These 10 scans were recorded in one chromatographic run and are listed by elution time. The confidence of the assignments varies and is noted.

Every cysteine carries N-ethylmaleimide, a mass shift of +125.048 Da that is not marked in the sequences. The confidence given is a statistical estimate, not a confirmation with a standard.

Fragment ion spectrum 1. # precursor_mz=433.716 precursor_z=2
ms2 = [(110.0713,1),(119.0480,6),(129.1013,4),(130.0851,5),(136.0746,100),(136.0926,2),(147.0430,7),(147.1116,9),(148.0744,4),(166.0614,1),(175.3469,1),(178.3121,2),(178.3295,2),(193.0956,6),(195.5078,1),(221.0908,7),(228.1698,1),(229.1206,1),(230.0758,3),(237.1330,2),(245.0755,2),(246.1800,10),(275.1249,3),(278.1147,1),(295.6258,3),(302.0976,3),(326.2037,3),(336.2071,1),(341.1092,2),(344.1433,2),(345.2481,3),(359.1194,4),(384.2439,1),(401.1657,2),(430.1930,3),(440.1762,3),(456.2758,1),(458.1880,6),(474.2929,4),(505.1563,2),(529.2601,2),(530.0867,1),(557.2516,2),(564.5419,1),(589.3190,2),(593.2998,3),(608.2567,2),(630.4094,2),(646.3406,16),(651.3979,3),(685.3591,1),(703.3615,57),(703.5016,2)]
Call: DENVVYK (40%) / something unlisted (60%)
Peaks accounted for: y1-H2O (129.1013), y1-NH3 (130.0851), imm(Y) (136.0746), y1 (147.1116), b2 (245.0755), b3-H2O (341.1092), b3 (359.1194), a4 (430.1930), b4-H2O (440.1762), b4 (458.1880), a5 (529.2601), b5 (557.2516)

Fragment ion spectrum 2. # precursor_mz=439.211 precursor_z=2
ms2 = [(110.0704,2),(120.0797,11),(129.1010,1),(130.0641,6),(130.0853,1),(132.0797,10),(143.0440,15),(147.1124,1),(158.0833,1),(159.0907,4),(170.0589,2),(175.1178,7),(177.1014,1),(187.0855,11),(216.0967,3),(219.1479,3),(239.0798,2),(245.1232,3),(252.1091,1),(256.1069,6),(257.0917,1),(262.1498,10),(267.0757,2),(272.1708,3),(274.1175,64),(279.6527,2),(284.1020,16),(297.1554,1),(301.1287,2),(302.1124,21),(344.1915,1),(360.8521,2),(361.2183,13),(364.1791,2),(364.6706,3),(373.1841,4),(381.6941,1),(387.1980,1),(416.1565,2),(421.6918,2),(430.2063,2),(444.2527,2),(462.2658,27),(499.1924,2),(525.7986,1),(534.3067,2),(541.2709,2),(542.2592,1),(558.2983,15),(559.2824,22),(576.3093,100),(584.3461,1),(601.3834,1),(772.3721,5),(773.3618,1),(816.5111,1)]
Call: DWNTVSR (90%)
Peaks accounted for: imm(W) (159.0907), y1 (175.1178), int(NT) (216.0967), y2-NH3 (245.1232), y2 (262.1498), a2 (274.1175), y5-H2O++ (279.6527), b2-H2O (284.1020), int(WN) (301.1287), b2 (302.1124), y3-NH3 (344.1915), y3 (361.2183), y6-NH3++ (373.1841), y6++ (381.6941), b3 (416.1565), precursor-H2O++ (430.2063), y4-H2O (444.2527), y4 (462.2658), b4-H2O (499.1924), y5-H2O (558.2983), y5-NH3 (559.2824), y5 (576.3093)

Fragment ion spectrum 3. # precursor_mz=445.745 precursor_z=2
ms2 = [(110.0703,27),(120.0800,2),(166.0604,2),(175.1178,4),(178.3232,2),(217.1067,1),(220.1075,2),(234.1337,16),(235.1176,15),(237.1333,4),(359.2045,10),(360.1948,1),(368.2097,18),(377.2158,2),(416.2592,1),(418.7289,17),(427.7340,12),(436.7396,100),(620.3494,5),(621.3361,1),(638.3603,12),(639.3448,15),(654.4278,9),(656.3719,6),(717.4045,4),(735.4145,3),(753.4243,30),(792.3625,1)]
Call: HPVTPSPR (60%) / something unlisted (40%)
Peaks accounted for: imm(H) (110.0703), y1 (175.1178), b2-H2O (217.1067), b2 (235.1176), y3 (359.2045), y7-H2O++ (368.2097), y7++ (377.2158), precursor-H2O++ (436.7396), y6-H2O (638.3603), y6-NH3 (639.3448), y6 (656.3719), y7-H2O (735.4145), y7 (753.4243)

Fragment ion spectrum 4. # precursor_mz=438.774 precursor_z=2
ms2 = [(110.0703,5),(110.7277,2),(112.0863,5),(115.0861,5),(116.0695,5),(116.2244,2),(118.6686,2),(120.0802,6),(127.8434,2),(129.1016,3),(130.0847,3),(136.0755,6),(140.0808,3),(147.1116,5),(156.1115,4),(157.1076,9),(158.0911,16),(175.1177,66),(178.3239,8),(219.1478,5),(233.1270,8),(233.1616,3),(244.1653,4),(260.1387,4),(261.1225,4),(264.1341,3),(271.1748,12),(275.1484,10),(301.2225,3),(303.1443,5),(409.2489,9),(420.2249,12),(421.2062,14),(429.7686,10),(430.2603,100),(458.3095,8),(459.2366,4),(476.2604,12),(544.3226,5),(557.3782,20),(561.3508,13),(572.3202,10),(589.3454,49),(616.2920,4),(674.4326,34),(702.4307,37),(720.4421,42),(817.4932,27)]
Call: RYVGLIR (95%)
Peaks accounted for: imm(R-NH3) (112.0863), imm(Y) (136.0755), y1-H2O (157.1076), y1-NH3 (158.0911), y1 (175.1177), y2-NH3 (271.1748), b2-NH3 (303.1443), precursor-H2O++ (429.7686), precursor-NH3++ (430.2603), y4 (458.3095), b4-NH3 (459.2366), b4 (476.2604), y5 (557.3782), a5 (561.3508), b5-NH3 (572.3202), b5 (589.3454), a6 (674.4326), b6 (702.4307), y6 (720.4421)

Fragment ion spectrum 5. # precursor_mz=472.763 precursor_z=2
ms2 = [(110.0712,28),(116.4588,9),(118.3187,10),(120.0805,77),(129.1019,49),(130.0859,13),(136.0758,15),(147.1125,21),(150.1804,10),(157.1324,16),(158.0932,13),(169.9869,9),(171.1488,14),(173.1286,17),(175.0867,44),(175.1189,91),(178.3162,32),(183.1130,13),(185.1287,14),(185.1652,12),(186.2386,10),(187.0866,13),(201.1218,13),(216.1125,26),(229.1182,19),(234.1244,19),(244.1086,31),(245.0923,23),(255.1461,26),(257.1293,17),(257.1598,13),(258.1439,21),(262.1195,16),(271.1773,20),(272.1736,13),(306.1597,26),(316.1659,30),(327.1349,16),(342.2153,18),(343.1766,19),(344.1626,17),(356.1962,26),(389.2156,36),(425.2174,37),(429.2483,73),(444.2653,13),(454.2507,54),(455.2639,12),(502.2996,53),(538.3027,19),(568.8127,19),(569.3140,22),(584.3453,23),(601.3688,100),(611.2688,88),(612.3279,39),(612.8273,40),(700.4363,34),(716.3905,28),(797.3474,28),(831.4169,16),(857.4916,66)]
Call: no peptide assigned

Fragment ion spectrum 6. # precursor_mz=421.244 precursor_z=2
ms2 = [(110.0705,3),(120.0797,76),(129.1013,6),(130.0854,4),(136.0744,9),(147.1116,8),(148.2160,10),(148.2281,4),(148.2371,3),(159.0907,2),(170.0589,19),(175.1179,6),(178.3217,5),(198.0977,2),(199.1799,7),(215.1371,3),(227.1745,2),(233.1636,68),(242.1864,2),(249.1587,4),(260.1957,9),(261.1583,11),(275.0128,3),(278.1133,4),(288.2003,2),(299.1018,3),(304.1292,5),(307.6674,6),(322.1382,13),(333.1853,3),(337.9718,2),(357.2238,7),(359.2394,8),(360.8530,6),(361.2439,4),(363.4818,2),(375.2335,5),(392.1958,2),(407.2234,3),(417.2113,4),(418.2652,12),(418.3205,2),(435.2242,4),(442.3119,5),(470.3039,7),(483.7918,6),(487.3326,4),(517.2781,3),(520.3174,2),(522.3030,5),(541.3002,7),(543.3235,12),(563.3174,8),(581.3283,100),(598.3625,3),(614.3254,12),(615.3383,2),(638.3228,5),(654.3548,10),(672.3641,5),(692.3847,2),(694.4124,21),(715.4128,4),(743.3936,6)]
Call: FLYGTLK (95%)
Peaks accounted for: imm(F) (120.0797), y1-H2O (129.1013), y1-NH3 (130.0854), imm(Y) (136.0744), y1 (147.1116), int(TL) (215.1371), a2 (233.1636), y2-H2O (242.1864), y2 (260.1957), b2 (261.1583), int(YGT-H2O) (304.1292), int(YGT) (322.1382), y3 (361.2439), y4 (418.2652), int(LYGT) (435.2242), y5-H2O (563.3174), y5 (581.3283), y6 (694.4124)

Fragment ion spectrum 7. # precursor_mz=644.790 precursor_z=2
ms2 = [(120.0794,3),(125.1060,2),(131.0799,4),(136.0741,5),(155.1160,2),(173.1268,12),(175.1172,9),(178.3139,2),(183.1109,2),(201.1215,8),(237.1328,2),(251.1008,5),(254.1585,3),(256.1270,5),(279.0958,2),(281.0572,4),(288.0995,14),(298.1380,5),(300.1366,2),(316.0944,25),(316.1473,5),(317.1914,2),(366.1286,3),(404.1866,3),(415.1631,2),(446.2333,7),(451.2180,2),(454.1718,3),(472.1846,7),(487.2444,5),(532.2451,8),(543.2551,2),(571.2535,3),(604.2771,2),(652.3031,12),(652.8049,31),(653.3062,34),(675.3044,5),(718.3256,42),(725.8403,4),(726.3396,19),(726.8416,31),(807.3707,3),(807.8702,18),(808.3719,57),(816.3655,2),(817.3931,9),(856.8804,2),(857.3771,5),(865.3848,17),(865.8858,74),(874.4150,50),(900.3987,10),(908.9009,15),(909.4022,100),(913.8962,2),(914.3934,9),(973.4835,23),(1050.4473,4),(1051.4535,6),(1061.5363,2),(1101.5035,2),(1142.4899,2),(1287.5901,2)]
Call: no confident match

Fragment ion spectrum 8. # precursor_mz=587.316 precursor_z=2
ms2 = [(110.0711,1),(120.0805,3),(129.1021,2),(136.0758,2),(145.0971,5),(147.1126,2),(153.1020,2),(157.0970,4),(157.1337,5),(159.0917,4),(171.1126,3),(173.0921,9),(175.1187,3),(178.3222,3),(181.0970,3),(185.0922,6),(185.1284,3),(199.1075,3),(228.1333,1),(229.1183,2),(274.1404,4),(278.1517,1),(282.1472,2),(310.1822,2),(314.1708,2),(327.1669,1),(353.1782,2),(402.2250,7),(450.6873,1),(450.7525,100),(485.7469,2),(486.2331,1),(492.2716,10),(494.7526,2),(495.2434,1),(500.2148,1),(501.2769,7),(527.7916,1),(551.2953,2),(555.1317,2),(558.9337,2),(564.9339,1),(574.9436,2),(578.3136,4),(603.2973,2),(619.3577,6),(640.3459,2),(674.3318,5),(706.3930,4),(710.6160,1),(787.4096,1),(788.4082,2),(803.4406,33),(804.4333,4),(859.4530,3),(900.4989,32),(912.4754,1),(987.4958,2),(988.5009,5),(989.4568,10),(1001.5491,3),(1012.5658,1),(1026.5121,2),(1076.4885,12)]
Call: TATPPSPSIFR (95%)
Peaks accounted for: imm(F) (120.0805), a2 (145.0971), int(PS-CO) (157.0970), int(TP-CO) (171.1126), b2 (173.0921), y1 (175.1187), int(TP-H2O) (181.0970), int(PS) (185.0922), int(TP) (199.1075), b3 (274.1404), int(PPS) (282.1472), y5++ (310.1822), b4-H2O (353.1782), y7++ (402.2250), y8++ (450.7525), y9-H2O++ (492.2716), y9++ (501.2769), y10-H2O++ (527.7916), precursor-H2O++ (578.3136), y5 (619.3577), y6 (706.3930), y7 (803.4406), y8 (900.4989), y9 (1001.5491)

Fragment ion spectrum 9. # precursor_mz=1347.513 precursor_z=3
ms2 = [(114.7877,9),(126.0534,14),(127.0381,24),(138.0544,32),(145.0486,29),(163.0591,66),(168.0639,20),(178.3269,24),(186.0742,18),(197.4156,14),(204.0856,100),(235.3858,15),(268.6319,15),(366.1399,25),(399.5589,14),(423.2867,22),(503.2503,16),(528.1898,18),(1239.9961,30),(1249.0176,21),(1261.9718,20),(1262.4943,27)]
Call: not identified

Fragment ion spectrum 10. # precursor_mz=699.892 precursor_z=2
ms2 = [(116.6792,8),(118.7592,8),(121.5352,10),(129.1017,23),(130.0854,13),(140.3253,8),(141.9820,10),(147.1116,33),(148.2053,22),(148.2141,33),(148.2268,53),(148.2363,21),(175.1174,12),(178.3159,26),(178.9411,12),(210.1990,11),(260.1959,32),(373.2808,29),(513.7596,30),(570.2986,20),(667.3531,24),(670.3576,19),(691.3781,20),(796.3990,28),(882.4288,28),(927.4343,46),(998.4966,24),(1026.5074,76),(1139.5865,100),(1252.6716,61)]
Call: RPQIGDEMVLLK (90%)
Peaks accounted for: y1-H2O (129.1017), y1-NH3 (130.0854), y1 (147.1116), y2 (260.1959), y3 (373.2808), b9++ (513.7596), b10++ (570.2986), b6 (667.3531), precursor-NH3++ (691.3781), b7 (796.3990), b8 (927.4343), b9 (1026.5074), b10 (1139.5865), b11 (1252.6716)

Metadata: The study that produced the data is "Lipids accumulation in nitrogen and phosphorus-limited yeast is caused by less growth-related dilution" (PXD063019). The study covers Yarrowia lipolytica and Rhodotorula toruloides. The proteins had been digested by trypsin. Fragmentation used: HCD.